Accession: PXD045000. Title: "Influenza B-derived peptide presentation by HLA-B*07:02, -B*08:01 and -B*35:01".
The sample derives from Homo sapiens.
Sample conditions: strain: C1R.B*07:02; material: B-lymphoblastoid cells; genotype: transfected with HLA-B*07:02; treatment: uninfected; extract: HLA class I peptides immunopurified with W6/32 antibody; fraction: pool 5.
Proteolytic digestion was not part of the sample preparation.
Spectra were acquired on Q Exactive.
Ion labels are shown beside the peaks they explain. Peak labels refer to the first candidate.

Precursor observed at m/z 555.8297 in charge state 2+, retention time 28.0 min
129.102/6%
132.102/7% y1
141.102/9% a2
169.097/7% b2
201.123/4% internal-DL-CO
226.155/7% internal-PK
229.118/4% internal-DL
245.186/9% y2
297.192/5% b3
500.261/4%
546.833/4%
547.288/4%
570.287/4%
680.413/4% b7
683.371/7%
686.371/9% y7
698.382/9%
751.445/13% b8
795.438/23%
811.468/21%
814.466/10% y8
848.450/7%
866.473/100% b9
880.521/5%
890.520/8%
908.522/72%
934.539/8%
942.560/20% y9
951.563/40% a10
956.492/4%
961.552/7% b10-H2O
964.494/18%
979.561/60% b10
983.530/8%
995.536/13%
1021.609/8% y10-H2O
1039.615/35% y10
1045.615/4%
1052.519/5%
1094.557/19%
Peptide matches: {"APKKPTGADLL": "99%"}
PTMs: none; Intensity explained: 58%; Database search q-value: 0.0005; From protein: HMG domain-containing protein 3 (HMGXB3, Q12766); Location: 481-491; Organism: Homo sapiens; Observed mass: 1109.645 Da; Residues whose order the peaks leave open: P5-G7